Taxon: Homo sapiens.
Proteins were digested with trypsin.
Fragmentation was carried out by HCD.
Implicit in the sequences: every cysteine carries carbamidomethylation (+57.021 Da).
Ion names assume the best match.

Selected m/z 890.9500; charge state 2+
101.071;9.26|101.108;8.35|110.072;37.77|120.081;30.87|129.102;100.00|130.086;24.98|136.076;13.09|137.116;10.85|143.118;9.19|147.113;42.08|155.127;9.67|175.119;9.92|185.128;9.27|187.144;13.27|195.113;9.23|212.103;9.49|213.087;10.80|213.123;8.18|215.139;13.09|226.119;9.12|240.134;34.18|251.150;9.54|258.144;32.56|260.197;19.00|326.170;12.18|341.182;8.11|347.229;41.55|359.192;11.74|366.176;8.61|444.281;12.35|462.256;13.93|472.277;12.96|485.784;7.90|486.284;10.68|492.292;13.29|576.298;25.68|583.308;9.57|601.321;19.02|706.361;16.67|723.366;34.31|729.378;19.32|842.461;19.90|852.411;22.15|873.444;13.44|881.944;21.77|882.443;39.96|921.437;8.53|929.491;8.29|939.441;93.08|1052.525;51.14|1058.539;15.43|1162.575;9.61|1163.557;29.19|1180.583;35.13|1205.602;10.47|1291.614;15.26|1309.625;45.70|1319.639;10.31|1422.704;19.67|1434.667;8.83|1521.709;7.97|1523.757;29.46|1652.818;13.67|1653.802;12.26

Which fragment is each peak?
147.113 y1 +K | 260.197 y2 +L | 347.229 y3 +S | 462.256 y4 +D | 576.298 y5 +N | 723.366 y6 +F | 852.411 y7 +E | 939.441 y8 +S | 1052.525 y9 +L | 1180.583 y10 +Q | 1309.625 y11 +E | 1422.704 y12 +L | 1523.757 y13 +T | 258.144 b2 +KE | 359.192 b3 +T | 472.277 b4 +L | 601.321 b5 +E | 729.378 b6 +Q | 842.461 b7 +L | 929.491 b8 +S | 1058.539 b9 +E | 1205.602 b10 +F | 1319.639 b11 +N | 1434.667 b12 +D | 1521.709 b13 +S | 129.102 y1-18 | 130.086 y1-17 | 921.437 y8-18 | 1162.575 y10-18 | 1163.557 y10-17 | 1291.614 y11-18 | 240.134 b2-18 | 341.182 b3-18 | 583.308 b5-18 | 101.108 a1 | 444.281 a4 | 881.944 parent-18(2+) | 882.443 parent-17(2+) | 187.144 internal TL-28 | 215.139 internal TL | 101.071 imm(Q) | 120.081 imm(F)

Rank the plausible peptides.
1) KETLEQLSEFNDSLK, probability 99%

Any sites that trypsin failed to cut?
Number missed: 1, directly after K1.

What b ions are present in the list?
b2, b3, b4, b5, b6, b7, b8, b9, b10, b11, b12 and b13.

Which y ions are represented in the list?
y1, y2, y3, y4, y5, y6, y7, y8, y9, y10, y11, y12 and y13.

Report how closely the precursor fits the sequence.
Computed m/z 890.9518, giving -2.0 ppm error.